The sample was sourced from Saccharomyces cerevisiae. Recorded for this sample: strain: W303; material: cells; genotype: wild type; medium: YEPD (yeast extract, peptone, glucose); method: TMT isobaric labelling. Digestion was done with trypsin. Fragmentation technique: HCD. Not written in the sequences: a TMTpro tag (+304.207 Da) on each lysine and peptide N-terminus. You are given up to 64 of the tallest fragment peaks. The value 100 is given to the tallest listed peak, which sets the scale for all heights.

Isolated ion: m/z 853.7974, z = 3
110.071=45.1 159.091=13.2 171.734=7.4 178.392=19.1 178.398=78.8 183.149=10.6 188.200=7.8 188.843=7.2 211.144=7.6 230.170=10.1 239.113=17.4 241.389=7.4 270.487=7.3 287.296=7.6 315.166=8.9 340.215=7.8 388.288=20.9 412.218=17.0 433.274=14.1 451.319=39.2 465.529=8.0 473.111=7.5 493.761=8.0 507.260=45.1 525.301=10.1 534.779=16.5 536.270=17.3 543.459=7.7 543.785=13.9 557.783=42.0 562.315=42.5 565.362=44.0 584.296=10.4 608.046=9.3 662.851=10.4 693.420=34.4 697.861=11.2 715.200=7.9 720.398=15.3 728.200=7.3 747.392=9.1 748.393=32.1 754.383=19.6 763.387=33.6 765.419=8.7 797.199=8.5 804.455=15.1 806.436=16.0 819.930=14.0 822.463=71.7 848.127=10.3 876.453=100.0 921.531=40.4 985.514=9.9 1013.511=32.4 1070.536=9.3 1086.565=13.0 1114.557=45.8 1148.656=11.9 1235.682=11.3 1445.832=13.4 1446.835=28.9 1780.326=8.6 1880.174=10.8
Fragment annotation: {"451.319": "y1 +K", "565.362": "y2 +N", "693.420": "y3 +Q", "822.463": "y4 +E", "921.531": "y5 +V", "1148.656": "y7 +NL", "1235.682": "y8 +S", "1445.832": "y10 +PL", "433.274": "b1 +Q", "562.315": "b2 +E", "748.393": "b3 +W", "876.453": "b4 +Q", "1013.511": "b5 +H", "507.260": "b5^2", "1114.557": "b6 +T", "557.783": "b6^2", "662.851": "b8^2 +PL", "763.387": "b10^2 +SN", "819.930": "b11^2 +L", "804.455": "y4-H2O", "754.383": "b10-H2O^2", "720.398": "a3", "985.514": "a5", "1086.565": "a6", "848.127": "precursor-NH3^3", "183.149": "internal PL-CO", "211.144": "internal PL", "239.113": "internal HT", "315.166": "internal LSN", "412.218": "internal PLSN", "525.301": "internal PLSNL", "110.071": "Imm-H", "159.091": "Imm-W"}
Best candidate: QEWQHTPLSNLVEQNK 0.99
Mods: only the fixed ones | Mass error: -1.4 ppm | Bond coverage: 14 of 15 | Source protein: Protein SDS23 (SDS23, P53172) | Organism: Saccharomyces cerevisiae | Order not shown by the fragments: P7-L8